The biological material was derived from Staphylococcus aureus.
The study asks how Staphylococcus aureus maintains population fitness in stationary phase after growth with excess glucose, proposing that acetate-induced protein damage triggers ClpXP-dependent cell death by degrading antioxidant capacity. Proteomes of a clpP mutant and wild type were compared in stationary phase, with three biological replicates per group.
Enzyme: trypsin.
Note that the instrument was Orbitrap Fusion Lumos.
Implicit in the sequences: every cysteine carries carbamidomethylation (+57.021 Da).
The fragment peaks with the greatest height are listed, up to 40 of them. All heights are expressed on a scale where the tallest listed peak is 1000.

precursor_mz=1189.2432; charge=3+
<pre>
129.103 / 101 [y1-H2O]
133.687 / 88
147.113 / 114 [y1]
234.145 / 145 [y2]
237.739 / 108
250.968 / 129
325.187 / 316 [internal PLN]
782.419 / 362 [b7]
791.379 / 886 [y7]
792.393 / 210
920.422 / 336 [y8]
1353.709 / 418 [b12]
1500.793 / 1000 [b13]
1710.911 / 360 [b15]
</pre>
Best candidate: LLDFGVHPPTIYFPLNVEEGM[Oxidation]M[Oxidation]IEPTETESK
Conf.: probable, 90%
Mods: oxidation on M21 and oxidation on M22; Elemental formula: C161H245N35O52S2; Calculated monoisotopic mass: 3564.7044 Da; Precursor mass error: +0.9 ppm; Species: Staphylococcus aureus; Measured neutral mass: 3564.708 Da; Order not shown by the fragments: L1-H7, P8-Y12, P14-L15, N16-I23, P25-E29